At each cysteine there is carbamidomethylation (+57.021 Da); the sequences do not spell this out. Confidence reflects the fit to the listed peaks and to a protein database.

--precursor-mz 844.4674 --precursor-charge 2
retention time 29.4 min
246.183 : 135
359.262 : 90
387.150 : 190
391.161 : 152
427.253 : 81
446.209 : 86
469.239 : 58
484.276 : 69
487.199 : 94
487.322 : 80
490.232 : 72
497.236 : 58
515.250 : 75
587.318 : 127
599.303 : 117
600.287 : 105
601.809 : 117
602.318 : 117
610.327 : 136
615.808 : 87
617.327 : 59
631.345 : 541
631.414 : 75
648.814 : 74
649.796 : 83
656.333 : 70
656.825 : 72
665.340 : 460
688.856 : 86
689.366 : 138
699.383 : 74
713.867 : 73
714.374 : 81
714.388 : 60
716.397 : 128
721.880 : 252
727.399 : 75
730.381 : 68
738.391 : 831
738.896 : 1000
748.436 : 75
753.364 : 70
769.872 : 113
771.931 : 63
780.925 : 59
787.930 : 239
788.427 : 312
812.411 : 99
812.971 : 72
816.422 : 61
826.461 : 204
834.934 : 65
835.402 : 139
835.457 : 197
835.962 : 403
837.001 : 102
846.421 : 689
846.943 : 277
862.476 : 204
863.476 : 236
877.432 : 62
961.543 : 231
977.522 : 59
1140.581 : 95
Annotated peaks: 246.183 [y2], 359.262 [y3], 487.322 [y4], 748.436 [y6], 862.476 [y7], 961.543 [y8], 631.345 [y11(2+)], 688.856 [y12(2+)], 738.391 [y13(2+)], 787.930 [y14(2+)], 427.253 [b4], 484.276 [b5], 599.303 [b6], 727.399 [b7], 826.461 [b8], 665.340 [b12(2+)], 721.880 [b13(2+)], 656.333 [b12-18(2+)], 656.825 [b12-17(2+)], 835.457 [precursor-18(2+)], 835.962 [precursor-17(2+)], 387.150 [int VDGD], 738.896 [y13(2+) isotope], 788.427 [y14(2+) isotope]
Leading candidate: LVVDGDKVNNFQIVK
P(correct): 99%
Chemical formula: C76H126N20O23
Monoisotopic mass: 1686.9305 Da
Precursor mass error: -6.1 ppm
Bond coverage: 12 of 14
Precursor neutral mass: 1686.920 Da

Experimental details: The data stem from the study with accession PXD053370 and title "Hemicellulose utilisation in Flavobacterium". organism=Flavobacterium sp. F52. The sample was digested using trypsin. The instrument in this experiment was Orbitrap Fusion.